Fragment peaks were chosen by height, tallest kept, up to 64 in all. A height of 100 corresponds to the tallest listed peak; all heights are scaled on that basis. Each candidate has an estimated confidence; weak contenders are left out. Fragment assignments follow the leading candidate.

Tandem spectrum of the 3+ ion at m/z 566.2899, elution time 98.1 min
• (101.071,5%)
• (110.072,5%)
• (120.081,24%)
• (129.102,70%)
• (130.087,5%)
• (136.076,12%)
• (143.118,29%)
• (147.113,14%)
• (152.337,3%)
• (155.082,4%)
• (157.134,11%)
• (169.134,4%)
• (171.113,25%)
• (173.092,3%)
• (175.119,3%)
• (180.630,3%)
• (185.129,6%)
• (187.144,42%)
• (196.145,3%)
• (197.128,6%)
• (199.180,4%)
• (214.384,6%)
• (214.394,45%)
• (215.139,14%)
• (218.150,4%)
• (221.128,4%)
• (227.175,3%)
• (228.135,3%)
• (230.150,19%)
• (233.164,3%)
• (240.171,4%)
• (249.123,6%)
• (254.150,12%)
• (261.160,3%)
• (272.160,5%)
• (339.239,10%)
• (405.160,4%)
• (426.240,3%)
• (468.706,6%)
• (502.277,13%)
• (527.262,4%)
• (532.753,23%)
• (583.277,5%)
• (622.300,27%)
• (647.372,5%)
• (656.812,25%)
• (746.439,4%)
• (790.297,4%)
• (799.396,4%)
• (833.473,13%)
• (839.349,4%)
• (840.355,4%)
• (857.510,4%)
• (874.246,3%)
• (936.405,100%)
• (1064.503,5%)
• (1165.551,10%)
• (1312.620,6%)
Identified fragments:
- y1 +K, 147.113
- y2 +A, 218.150
- y5 +PFC[Carbamidomethyl], 622.300
- y7 +GC[Carbamidomethyl], 839.349
- y8 +P, 936.405
- y8^2, 468.706
- y9 +K, 1064.503
- y9^2, 532.753
- y10 +T, 1165.551
- y10^2, 583.277
- y11 +F, 1312.620
- y11^2, 656.812
- y14^2 +ATI, 799.396
- b2 +VA, 171.113
- b3 +T, 272.160
- y1-18, 129.102
- y1-17, 130.087
- b3-18, 254.150
- a2, 143.118
- internal-PG, 155.082
- internal-AT, 173.092
- internal-TI-28, 187.144
- internal-TI-18, 197.128
- internal-TI, 215.139
- internal-FT-28, 221.128
- internal-TK, 230.150
- internal-IF-28, 233.164
- internal-FT, 249.123
- internal-IF, 261.160
- internal-C[Carbamidomethyl]PF, 405.160
- imm F, 120.081
- y7+i, 840.355
Sequence: VATIFTKPGC[Carbamidomethyl]PFC[Carbamidomethyl]AK, 99%
Modified residues: carbamidomethylation on C10 and carbamidomethylation on C13
Chemical formula: C77H121N19O20S2
Calculated monoisotopic mass: 1695.8477 Da
Share of listed intensity explained: 74%
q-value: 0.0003
Measured neutral mass: 1695.848 Da
Order taken from the database: G9-C10, P11-C13

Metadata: Conditions of this sample: organism: microbial mat metagenome (Epsilon- and Gammaproteobacteria); material: filamentous microbial biofilm; setting: shallow-water marine gas vent, about 3 m depth; extract: total protein, Laemmli buffer and urea, in-gel trypsin digest; method: label-free nanoLC-MS/MS, C18, Q Exactive HF, data-dependent acquisition. Cleaved with trypsin.